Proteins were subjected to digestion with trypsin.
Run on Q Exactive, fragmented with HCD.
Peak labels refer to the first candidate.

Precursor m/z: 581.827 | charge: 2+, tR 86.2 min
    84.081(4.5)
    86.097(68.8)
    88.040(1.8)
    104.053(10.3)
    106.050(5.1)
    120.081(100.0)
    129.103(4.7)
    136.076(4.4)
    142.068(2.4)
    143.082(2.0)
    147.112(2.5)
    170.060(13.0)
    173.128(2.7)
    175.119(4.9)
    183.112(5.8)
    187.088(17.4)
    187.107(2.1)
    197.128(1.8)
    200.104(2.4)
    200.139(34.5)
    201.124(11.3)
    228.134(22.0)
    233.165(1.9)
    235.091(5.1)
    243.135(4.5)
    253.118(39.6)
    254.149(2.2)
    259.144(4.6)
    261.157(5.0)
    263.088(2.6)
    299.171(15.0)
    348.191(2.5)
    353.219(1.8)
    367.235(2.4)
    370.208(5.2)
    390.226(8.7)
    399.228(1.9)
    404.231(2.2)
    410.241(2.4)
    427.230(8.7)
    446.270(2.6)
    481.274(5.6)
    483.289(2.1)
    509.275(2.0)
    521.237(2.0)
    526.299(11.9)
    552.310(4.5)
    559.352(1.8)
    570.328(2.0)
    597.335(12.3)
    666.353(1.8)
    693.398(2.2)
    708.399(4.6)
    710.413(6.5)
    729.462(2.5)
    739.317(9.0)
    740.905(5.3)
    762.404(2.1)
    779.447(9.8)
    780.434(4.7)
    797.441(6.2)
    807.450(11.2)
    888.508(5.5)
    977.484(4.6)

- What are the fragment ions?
  * 106.050 = y1 +S
* 253.118 = y2 +F
* 228.134 = b2 +NI
* 299.171 = b3 +A
* 427.230 = b4 +Q
* 526.299 = b5 +V
* 597.335 = b6 +A
* 710.413 = b7 +I
* 88.040 = y1-H2O
* 348.191 = y3-H2O
* 509.275 = b5-NH3
* 693.398 = b7-NH3
* 779.447 = b8-H2O
* 200.139 = a2
* 173.128 = internal-IS-CO
* 183.112 = internal-IS-H2O
* 200.104 = internal-AQ
* 201.124 = internal-IS
* 370.208 = internal-AQVA
* 86.097 = imm(L/I)
* 120.081 = imm(F)

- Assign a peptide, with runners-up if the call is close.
  NIAQVAISLFS
Conf.: secure, 99%

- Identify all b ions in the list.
  b2, b3, b4, b5, b6 and b7.

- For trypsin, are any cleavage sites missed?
  There are none.